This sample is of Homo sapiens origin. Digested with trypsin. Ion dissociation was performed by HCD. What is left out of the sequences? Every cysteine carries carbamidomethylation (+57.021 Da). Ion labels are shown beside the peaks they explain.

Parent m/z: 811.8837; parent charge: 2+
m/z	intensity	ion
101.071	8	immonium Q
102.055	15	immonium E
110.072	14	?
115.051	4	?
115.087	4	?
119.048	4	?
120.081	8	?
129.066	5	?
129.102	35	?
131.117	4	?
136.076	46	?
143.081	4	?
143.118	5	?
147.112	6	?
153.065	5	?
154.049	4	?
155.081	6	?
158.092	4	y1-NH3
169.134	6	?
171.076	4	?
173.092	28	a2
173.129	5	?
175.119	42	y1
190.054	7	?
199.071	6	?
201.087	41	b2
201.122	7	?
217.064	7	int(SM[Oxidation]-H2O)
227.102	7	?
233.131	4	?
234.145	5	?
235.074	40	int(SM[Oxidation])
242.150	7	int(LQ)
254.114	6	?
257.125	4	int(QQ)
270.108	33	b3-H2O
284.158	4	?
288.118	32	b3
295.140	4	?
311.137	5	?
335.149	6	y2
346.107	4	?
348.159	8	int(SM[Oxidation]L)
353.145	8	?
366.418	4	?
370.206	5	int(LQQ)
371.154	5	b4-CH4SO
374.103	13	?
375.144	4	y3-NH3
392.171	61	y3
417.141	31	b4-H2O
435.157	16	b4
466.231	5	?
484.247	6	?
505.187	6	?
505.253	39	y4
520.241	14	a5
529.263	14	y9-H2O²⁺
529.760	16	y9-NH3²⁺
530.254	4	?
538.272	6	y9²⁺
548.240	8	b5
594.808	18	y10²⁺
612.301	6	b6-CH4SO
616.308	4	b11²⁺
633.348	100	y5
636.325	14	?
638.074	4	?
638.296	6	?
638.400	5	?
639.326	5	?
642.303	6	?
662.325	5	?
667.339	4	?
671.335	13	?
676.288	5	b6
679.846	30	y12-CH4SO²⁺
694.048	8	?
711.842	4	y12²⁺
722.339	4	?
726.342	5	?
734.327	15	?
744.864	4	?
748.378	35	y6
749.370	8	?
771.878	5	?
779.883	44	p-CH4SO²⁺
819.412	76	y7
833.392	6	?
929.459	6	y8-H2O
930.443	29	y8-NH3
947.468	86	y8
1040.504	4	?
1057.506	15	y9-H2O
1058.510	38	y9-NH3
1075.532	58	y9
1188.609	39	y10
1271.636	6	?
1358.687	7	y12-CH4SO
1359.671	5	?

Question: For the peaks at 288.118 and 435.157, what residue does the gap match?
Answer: Gap 147.039: methionine (M) with oxidation, residue mass 147.035.

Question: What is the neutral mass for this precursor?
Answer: From (m/z − 1.00728) × 2 we get 1621.753 Da.

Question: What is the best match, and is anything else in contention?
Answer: AESM[Oxidation]LQQADKLGCR
Assignment confidence: confident, 99%

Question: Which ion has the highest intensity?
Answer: Peak at m/z 633.348, assigned y5: the last 5 residues (KLGCR), charge 1+.

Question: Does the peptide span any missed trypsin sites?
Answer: The number of missed sites is 1: after K10.